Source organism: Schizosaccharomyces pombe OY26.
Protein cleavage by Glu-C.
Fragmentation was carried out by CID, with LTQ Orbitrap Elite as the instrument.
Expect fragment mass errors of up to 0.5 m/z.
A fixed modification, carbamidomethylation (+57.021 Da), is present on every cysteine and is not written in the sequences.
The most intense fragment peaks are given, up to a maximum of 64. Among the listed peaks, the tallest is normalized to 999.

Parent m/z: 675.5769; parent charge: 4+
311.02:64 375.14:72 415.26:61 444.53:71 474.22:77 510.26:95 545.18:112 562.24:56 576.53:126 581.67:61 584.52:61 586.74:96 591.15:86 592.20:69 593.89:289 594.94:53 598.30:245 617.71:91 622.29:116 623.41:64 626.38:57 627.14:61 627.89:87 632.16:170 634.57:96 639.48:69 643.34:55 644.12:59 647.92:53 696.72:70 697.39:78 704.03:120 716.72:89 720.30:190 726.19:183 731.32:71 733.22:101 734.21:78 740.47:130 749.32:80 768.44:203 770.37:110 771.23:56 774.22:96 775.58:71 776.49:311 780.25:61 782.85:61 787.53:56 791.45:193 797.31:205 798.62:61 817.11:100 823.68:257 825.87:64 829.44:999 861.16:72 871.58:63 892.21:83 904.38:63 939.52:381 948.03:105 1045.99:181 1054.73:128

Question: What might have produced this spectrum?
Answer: TLCKLRDAGMNIVRMNFSHGSYE (near certain)

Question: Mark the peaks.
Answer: 829.44 [y21³⁺] | 598.30 [b5-H2O] | 797.31 [b21³⁺] | 768.44 [y13-H2O²⁺ or b20³⁺] | 720.30 [y12²⁺] | 1054.73 [b18²⁺] | 733.22 [y19³⁺] | 749.32 [b19³⁺] | 375.14 [b3] | 311.02 [y2]